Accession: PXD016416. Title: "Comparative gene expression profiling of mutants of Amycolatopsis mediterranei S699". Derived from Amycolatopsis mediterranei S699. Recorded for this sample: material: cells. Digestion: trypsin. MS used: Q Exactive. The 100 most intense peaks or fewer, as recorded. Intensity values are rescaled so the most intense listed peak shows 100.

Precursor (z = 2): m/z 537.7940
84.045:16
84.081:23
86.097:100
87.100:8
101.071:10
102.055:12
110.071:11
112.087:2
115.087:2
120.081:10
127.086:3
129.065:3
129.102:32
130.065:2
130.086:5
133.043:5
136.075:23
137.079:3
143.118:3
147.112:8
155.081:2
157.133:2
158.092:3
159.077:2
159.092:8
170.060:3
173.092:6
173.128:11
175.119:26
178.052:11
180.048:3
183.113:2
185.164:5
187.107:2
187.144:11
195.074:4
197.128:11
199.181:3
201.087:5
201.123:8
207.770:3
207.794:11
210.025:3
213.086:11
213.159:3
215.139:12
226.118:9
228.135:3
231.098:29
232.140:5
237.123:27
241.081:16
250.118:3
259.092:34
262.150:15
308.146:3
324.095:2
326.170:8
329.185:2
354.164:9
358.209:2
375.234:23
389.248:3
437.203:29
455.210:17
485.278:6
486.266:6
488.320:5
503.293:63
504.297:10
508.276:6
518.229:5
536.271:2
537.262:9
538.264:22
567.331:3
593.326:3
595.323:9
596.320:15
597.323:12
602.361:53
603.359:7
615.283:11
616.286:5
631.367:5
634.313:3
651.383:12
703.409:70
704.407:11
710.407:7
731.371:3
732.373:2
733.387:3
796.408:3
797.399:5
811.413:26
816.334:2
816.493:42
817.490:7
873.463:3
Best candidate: EELTVQLSR, 99%
Elemental formula: C45H79N13O17
Monoisotopic mass: 1073.5717 Da
Mass error: +1.6 ppm
Intensity explained: 57%
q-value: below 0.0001
Protein match: RNA polymerase sigma factor (RAM_01460, A0A9R0NQK0)
Neutral mass: 1073.573 Da
Explained peaks: 86.097 (L/I immonium) | 703.409 (y6) | 503.293 (y4) | 602.361 (y5) | 816.493 (y7) | 259.092 (b2) | 231.098 (a2) | 175.119 (y1) | 375.234 (y3) | 455.210 (b4-18) | 241.081 (b2-18) | 84.045 (E-18 immonium) | 262.150 (y2) | 102.055 (a1) | 215.139 (int(LT)) | 704.407 (y6 13C) | 197.128 (int(LT-18)) | 187.144 (int(LT-28)) | 173.128 (int(TV-28)) | 101.071 (Q immonium) | 504.297 (y4 13C) | 354.164 (b3-18) | 201.123 (int(TV)) | 87.100 (L/I immonium 13C) | 603.359 (y5 13C) | 817.490 (y7 13C) | 486.266 (y4-17) | 485.278 (y4-18) | 796.408 (b7-17) | 158.092 (y1-17) | 228.135 (int(VQ)) | 112.087 (R-17 immonium) | 358.209 (y3-17) | 183.113 (int(TV-18))